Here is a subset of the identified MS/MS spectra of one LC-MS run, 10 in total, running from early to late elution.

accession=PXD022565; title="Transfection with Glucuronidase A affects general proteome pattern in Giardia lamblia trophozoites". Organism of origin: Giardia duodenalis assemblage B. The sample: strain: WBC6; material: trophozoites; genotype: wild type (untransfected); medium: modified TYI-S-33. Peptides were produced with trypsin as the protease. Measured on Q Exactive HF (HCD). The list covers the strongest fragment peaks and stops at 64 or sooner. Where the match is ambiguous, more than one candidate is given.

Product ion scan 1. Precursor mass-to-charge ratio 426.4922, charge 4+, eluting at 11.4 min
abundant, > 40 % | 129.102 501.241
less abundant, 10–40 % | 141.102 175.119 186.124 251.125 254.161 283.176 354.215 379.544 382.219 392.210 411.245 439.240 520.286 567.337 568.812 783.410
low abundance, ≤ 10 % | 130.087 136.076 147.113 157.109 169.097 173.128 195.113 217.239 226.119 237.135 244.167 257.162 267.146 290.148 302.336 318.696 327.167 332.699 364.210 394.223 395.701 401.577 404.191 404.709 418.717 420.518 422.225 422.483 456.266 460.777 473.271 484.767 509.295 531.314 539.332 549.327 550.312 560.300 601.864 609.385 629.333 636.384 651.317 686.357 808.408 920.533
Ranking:
1. RPQGKPAGKPGKPNDR, probability 0.99
Chemical formula: C72H123N27O21
Annotation: y4 501.241, internal GK 186.124, y7 783.410, y11(3+) 379.544, b5 567.337, y11(2+) 568.812, b4 439.240, y1 175.119, b2 254.161, y7(2+) 392.210, y4(2+) 251.125, internal GKP 283.176, internal GKPA 354.215, y10(2+) 520.286, a4 411.245, b3 382.219, internal PA-28 141.102, internal PQ 226.119, internal PA 169.097, b5-17 550.312, y9(2+) 484.767, y3 404.191, y6 686.357, b9(2+) 460.777, b3-18 364.210, b6(2+) 332.699, internal AGK 257.162, b12(3+) 401.577, y1-18 157.109, b9 920.533, b12(2+) 601.864, b10(2+) 509.295, b2-17 237.135, b5-18 549.327, y2 290.148, y11-17(2+) 560.300, y5 629.333

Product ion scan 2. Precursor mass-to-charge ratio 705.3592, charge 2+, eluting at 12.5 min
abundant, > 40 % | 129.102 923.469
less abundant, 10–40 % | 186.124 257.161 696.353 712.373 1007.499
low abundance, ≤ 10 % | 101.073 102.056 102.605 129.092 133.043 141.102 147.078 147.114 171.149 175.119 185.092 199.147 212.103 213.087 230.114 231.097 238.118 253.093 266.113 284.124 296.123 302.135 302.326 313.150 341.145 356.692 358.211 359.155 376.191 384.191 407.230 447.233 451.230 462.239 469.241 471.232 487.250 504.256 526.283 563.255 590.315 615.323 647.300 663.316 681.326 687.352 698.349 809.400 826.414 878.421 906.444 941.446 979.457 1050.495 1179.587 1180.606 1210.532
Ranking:
1. ETAGKPNPPAAGGSR, probability 0.99
Chemical formula: C58H96N20O21
Annotation: y10 923.469, internal GK 186.124, y8 712.373, internal AGK 257.161, prec-18(2+) 696.353, b3-18 284.124, b2-18 213.087, b4 359.155, internal PN 212.103, y9 826.414, b5 487.250, y1 175.119, internal TAG 230.114, y7 615.323, b4-18 341.145, internal PPAAGG 451.230, y11(2+) 526.283, b2 231.097, b3 302.135, b7 698.349, y8(2+) 356.692, b5-18 469.241, y13(2+) 590.315, y4 376.191, b7-17 681.326, y10(2+) 462.239, y9-17 809.400, y5 447.233, y10-17 906.444, internal TAGK 358.211, a1 102.056

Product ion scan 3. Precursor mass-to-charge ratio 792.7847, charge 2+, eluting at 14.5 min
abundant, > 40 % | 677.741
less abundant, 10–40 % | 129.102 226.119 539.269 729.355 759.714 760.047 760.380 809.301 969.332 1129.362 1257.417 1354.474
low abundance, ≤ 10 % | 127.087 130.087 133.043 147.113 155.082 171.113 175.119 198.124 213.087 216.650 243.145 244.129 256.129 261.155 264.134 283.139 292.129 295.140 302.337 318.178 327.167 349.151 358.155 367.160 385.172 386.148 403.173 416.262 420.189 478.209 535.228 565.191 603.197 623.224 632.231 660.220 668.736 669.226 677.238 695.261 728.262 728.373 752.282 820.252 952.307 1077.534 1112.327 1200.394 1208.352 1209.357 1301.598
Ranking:
1. (ac)-STPGAC(cam)C(cam)GGC(cam)GC(cam)GNK, probability 0.99
Chemical formula: C57H93N21O24S4; Protein: Uncharacterized protein (QR46_1089, A0A132NXS9); Taxon: Giardia duodenalis
Annotation: y13(2+) 677.741, y10 1129.362, y8 809.301, y9 969.332, y1-18 129.102, y12 1257.417, internal PGA 226.119, y13 1354.474, internal PG 155.082, y5 535.228, y3 318.178, y11 1200.394, b2-18 213.087, y14(2+) 728.262, y7 752.282, internal PGAC(cam) 386.148, y1 147.113, y10(2+) 565.191, y1-17 130.087, y6 695.261, y4 478.209, y2 261.155, b4 385.172, y2-17 244.129, b4-18 367.160, Imm-C(cam) 133.043, y13-17(2+) 669.226, y10-17 1112.327, internal TPG 256.129, internal TPGA 327.167, internal PG-28 127.087, y9-17 952.307, internal PGAC(cam)C(cam)G 603.197, y2-18 243.145

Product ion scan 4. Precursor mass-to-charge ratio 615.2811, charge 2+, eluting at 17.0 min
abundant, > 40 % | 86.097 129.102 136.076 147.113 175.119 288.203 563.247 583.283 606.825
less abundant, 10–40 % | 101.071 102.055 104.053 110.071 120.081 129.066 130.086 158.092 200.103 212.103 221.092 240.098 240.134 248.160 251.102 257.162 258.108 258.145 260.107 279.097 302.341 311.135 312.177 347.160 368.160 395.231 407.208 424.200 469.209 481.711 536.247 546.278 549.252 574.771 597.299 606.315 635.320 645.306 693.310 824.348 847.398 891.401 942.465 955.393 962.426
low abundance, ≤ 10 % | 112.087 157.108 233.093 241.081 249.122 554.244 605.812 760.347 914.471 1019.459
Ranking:
1. RFNQM(ox)MMQK, probability 0.90
Chemical formula: C50H84N16O14S3; Protein: Gamma giardin (QR46_3560, A0A132NQX6); Taxon: Giardia duodenalis
Annotation: prec-64(2+) 583.283, y1-18 129.102, y1 147.113, Imm-M 104.053, Imm-Q 101.071, y1-17 130.086, y2-17 258.145, Imm-F 120.081, b7-64 891.401, b5 693.310, y2-18 257.162, b4 546.278, b7 955.393, b6 824.348, b5(2+) 347.160, Imm-R-17 112.087, b8-64 1019.459

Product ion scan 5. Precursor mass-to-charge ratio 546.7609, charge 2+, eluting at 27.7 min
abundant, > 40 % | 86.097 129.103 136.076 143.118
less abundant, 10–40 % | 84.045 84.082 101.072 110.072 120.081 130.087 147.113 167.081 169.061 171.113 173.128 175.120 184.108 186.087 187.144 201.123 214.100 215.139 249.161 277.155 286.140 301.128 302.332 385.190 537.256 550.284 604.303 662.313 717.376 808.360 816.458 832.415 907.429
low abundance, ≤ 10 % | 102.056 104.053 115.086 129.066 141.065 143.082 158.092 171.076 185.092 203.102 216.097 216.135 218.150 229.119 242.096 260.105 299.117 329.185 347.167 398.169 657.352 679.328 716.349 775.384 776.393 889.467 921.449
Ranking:
1. GQVEEPFMR, probability 0.90
Chemical formula: C47H73N13O15S
Annotation: b2 186.087, y1 175.120, y4 550.284, Imm-Q 101.072, Imm-E-18 84.045, b2-17 169.061, y6 808.360, y7 907.429, Imm-F 120.081, Imm-M 104.053, Imm-E 102.056, y5 679.328, a2 158.092

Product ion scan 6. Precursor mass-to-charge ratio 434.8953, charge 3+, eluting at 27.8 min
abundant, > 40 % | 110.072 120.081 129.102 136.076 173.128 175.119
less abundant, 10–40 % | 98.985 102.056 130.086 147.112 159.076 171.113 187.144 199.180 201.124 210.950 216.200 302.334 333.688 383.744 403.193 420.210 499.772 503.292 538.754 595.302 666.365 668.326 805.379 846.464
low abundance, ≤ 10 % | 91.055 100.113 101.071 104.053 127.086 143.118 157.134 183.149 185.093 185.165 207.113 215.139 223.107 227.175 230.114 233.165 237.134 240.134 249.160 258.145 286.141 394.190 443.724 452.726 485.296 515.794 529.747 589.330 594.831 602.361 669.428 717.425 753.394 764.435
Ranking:
1. LLGDVHSFSAEK, probability 0.99
Chemical formula: C58H91N15O19
Annotation: Imm-H 110.072, Imm-F 120.081, y1-18 129.102, y1 147.112, a2 199.180, y1-17 130.086, y7(2+) 403.193, y10(2+) 538.754, y6 668.326, Imm-E 102.056, y11(2+) 595.302, y7 805.379, y2-18 258.145, y7-18(2+) 394.190, internal LGD 286.141, y8(2+) 452.726, y10-18(2+) 529.747, b2 227.175, y8-18(2+) 443.724

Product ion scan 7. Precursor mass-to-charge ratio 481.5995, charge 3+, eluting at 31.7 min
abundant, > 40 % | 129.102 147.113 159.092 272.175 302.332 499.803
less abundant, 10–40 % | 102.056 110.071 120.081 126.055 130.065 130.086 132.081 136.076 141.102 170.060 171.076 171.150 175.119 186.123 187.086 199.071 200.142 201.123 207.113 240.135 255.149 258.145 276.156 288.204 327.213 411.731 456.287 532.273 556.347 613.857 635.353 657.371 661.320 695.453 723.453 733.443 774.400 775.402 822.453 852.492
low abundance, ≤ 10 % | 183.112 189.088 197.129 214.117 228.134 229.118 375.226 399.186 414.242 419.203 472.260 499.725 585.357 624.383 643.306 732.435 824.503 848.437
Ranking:
1. ESDLSGLRPIVEK, probability 0.99
Chemical formula: C62H107N17O22
Annotation: y9(2+) 499.803, y1-18 129.102, y1 147.113, y1-17 130.086, y8(2+) 456.287, y10(2+) 556.347, y2-18 258.145, a1 102.056, b2-18 199.071, y11(2+) 613.857, y2 276.156, y6-18 723.453, internal GLR 327.213, y12(2+) 657.371, a2 189.088, y5 585.357, y3 375.226

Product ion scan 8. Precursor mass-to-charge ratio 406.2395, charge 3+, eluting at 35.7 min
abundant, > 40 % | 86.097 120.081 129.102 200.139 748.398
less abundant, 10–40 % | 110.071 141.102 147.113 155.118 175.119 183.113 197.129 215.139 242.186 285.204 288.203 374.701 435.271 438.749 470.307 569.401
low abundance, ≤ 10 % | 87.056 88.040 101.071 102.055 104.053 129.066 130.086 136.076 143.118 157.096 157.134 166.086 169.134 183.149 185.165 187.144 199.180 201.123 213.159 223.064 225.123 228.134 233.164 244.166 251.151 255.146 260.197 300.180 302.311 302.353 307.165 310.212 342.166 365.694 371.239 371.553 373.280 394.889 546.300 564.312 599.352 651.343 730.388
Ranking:
1. NILKPSEFLR, probability 0.99
Chemical formula: C56H93N15O15; Protein: HesB domain-containing protein (QR46_0831, A0A132NYG8); Taxon: Giardia duodenalis
Annotation: Imm-L/I 86.097, y6 748.398, Imm-F 120.081, a2 200.139, y1 175.119, y3 435.271, y6(2+) 374.701, y7(2+) 438.749, y2 288.203, internal LK 242.186, Imm-E 102.055, a1 87.056, y5 651.343, b2 228.134, y4-18 546.300, y6-18 730.388, y6-18(2+) 365.694, y4 564.312

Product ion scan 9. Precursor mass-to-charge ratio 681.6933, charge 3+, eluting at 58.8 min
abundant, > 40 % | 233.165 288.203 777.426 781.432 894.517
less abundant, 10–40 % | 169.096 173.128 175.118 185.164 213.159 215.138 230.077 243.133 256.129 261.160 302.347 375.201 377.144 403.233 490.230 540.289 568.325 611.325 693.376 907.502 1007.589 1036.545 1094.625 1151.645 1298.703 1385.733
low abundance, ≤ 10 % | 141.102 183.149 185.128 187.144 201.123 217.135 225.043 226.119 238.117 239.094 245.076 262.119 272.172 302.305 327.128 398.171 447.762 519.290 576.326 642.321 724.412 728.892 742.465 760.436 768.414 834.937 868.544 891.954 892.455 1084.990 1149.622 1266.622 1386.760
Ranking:
1. LFNDPASFGSILGLAHDLR, probability 0.99
Chemical formula: C93H143N25O27
Annotation: a2 233.165, y7 781.432, y2 288.203, y15(2+) 777.426, y8 894.517, b2 261.160, y11 1151.645, y5 611.325, y13 1385.733, y1 175.118, y4 540.289, internal PA 169.096, y12 1298.703, b4 490.230, y10 1094.625, internal FND 377.144, y9 1007.589, internal ND 230.077, internal PAS 256.129, b3 375.201, internal SI-28 173.128, y3 403.233, y13(2+) 693.376, y6 724.412, y17(2+) isotope 892.455, y14(2+) 728.892, y11(2+) 576.326, y16(2+) 834.937, internal PA-28 141.102, internal LA 185.128, internal FN 262.119, y17(2+) 891.954, internal SI 201.123, y8(2+) 447.762, internal PAS-18 238.117, y15-18(2+) 768.414, internal NDP 327.128

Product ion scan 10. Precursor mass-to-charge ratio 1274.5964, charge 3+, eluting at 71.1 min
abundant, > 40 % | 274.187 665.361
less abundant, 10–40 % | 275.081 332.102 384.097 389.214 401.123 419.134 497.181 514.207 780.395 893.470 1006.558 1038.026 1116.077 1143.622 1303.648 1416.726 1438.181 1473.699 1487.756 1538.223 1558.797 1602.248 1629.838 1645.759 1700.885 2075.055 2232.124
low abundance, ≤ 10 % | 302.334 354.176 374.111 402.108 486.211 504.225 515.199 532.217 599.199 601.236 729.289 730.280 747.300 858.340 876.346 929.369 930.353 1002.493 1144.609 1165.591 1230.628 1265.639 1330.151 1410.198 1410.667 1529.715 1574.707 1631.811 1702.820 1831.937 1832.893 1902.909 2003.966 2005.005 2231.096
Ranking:
1. C(cam)NGSISGAEAGC(cam)QAEVGVATAMAAAAIC(cam)HILDYIDVR, probability 0.99
Chemical formula: C158H257N47O55S4; Protein: L-serine dehydratase (QR46_0054, A0A132P0Q6); Taxon: Giardia duodenalis
Annotation: y2 274.187, y5 665.361, y10 1303.648, b4-18 401.123, b4 419.134, y32(2+) 1645.759, b3 332.102, y27(2+) 1438.181, b5-18 514.207, y12 1487.756, y11 1416.726, y28(2+) 1473.699, y7 893.470, y13 1558.797, y21(2+) 1116.077, y14 1629.838, y6 780.395, b2 275.081, y3 389.214, y15 1700.885, y9 1143.622, y19(2+) 1038.026, y19 2075.055, y31(2+) 1602.248, y29(2+) 1538.223, y8 1006.558, y16 1831.937, y24(2+) 1265.639, b4-17 402.108, y22(2+) 1165.591, b5 532.217, b9-18 858.340, y18 2003.966, b5-17 515.199, b9 876.346, y29-17(2+) 1529.715, b8-17 730.280, y21 2231.096, a5 504.225, b8-18 729.289, b6-18 601.236, b8 747.300, y18(2+) 1002.493, b10-17 930.353, b10-18 929.369